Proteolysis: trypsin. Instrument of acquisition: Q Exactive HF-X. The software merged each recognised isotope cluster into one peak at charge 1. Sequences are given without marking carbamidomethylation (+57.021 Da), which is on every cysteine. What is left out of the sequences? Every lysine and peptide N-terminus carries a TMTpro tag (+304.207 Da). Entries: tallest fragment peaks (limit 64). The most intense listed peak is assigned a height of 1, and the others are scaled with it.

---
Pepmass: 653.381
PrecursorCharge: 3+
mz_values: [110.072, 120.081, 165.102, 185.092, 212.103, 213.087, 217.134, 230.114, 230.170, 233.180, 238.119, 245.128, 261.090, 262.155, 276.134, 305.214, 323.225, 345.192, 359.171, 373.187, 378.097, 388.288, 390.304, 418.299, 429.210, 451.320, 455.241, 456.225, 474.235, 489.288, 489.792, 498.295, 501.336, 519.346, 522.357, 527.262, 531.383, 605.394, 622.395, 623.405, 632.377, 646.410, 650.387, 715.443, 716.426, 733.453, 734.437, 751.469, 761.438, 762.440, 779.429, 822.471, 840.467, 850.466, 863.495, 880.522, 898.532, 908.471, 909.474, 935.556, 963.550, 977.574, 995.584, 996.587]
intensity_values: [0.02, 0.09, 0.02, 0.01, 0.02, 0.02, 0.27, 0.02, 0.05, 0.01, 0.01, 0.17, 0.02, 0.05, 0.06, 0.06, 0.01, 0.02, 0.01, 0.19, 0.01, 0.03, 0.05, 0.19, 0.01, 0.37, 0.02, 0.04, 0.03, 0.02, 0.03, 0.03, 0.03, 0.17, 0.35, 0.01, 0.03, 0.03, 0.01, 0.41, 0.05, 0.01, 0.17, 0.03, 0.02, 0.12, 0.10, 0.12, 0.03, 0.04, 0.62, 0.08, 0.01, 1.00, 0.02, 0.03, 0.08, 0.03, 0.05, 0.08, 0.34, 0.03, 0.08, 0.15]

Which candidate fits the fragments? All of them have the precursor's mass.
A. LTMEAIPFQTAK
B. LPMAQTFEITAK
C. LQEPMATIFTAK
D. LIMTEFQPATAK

(A)
How many b and y ions does each candidate match? 13 for A, 4 for B, 4 for C and 5 for D.

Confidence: 0.99
Annotation: 451.320 (y1), 522.357 (y2), 623.405 (y3), 751.469 (y4), 898.532 (y5), 995.584 (y6), 498.295 (y6++), 418.299 (b1), 519.346 (b2), 650.387 (b3), 779.429 (b4), 850.466 (b5), 963.550 (b6), 605.394 (y3-H2O), 733.453 (y4-H2O), 734.437 (y4-NH3), 880.522 (y5-H2O), 977.574 (y6-H2O), 489.288 (y6-H2O++), 501.336 (b2-H2O), 632.377 (b3-H2O), 390.304 (a1), 622.395 (a3), 822.471 (a5), 935.556 (a6), 212.103 (int(QT-H2O)), 217.134 (int(PF-CO)), 230.114 (int(QT)), 245.128 (int(PF)), 261.090 (int(ME)), 276.134 (int(FQ)), 373.187 (int(PFQ)), 474.235 (int(PFQT)), 120.081 (Imm-F), 305.214 (cleaved tag), 489.792 (y6-H2O++ isotope)